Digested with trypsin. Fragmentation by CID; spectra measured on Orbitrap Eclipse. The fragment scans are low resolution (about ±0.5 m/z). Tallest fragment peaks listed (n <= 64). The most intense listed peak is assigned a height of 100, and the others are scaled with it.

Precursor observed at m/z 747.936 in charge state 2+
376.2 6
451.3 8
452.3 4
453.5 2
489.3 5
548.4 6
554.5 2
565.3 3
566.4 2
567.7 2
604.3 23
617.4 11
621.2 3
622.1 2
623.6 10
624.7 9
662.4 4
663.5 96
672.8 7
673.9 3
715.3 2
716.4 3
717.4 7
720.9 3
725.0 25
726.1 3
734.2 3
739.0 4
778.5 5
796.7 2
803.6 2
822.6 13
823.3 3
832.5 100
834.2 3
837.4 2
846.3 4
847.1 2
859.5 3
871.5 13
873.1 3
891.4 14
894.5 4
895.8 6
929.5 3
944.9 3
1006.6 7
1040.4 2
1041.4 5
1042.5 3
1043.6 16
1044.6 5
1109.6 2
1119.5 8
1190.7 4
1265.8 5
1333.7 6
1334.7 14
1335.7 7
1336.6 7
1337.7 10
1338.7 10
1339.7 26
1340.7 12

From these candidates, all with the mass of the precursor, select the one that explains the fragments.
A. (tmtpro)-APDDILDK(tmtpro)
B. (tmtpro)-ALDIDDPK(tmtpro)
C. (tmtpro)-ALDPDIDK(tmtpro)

It's B: (tmtpro)-ALDIDDPK(tmtpro).

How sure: 98%
Annotated peaks:
ion	m/z
b5	832.5
y3	663.5
b3	604.3
y5	891.4
y1	451.3
y7	1119.5
y6	1006.6
b4	717.4
y2	548.4
b1	376.2
b2	489.3
y4	778.5
b6-H2O	929.5